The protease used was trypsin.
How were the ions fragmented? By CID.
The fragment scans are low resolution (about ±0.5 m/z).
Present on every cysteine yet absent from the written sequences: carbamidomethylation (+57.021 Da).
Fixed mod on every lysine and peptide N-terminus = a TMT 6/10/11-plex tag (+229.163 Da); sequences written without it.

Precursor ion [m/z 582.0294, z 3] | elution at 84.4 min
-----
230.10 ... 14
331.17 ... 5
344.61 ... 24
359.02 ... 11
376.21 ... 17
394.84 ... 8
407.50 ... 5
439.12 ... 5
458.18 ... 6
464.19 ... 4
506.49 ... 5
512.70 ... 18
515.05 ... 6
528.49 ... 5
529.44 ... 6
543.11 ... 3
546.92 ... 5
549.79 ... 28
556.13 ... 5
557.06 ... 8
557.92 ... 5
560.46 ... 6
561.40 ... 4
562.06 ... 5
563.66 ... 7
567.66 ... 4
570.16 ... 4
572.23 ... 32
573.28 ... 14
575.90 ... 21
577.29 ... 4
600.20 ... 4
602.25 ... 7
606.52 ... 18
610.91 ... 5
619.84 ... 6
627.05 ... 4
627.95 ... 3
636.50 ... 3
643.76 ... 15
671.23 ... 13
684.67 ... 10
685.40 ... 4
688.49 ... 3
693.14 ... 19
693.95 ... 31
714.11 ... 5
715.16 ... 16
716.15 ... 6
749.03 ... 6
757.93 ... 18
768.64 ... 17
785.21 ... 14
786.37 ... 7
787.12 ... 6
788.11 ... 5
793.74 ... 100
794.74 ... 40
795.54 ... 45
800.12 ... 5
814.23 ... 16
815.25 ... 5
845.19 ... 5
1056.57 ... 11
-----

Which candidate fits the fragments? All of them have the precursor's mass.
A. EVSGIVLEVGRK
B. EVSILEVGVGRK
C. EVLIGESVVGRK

Option A, EVSGIVLEVGRK.

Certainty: 0.99
Peak assignments: y4 2+ 344.61; b1 359.02; y1 376.21; b2 458.18; b7 2+ 464.19; y8 2+ 572.23; p-H2O 3+ 575.90; y9 2+ 600.20; b4 602.25; b10 2+ 606.52; y10 2+ 643.76; y4-NH3 671.23; y4 688.49; y11 2+ 693.14; b5 715.16; b5 isotope 716.15; b6 814.23; b6 isotope 815.25; b8 1056.57